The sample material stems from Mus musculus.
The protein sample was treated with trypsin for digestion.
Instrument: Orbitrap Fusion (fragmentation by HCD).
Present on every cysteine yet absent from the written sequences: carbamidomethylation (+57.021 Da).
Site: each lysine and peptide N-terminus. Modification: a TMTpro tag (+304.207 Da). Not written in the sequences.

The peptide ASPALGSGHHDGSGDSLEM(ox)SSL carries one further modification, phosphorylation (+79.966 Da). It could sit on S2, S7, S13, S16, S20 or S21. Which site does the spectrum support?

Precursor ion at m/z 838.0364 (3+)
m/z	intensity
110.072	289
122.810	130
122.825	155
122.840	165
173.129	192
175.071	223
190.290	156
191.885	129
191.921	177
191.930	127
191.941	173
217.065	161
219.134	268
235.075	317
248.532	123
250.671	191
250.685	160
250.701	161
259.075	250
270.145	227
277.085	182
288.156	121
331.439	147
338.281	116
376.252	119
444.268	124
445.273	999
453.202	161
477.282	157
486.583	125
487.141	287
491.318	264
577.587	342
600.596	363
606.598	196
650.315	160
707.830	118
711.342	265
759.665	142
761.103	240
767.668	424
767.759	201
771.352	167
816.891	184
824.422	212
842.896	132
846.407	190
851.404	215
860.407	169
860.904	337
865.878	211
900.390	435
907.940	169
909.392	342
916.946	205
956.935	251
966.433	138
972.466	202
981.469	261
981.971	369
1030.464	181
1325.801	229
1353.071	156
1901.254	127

S2 bears the modification, and the peptide is AS(ph)PALGSGHHDGSGDSLEM(ox)SSL. Take b4 at 711.342 and b5 at 824.422: this evidence fits S2 and not S7. b10 2+ at 650.315, b4 at 711.342 and b5 at 824.422 can be matched with the modification on S2, but not with it on S13. On the basis of b4 at 711.342, b5 at 824.422 and b15 2+ at 865.878, the site that fits is S2, not S16.

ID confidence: 99%
Annotated peaks:
y2: 219.134
y4: 453.202
b1: 376.252
b4: 711.342
b5: 824.422
b10 2+: 650.315
b11 2+: 707.830
b15 2+: 865.878
b16 2+: 909.392
b18 2+: 1030.464
y3-H2O: 288.156
b2-H3PO4: 445.273
b15-H3PO4 2+: 816.891
b16-H3PO4 2+: 860.407
b16-H2O 2+: 900.390
b17-H3PO4 2+: 916.946
b17-H2O 2+: 956.935
b18-H3PO4 2+: 981.469
imm(H): 110.072
b16-H3PO4 2+ iso1: 860.904
b18-H3PO4 2+ iso1: 981.971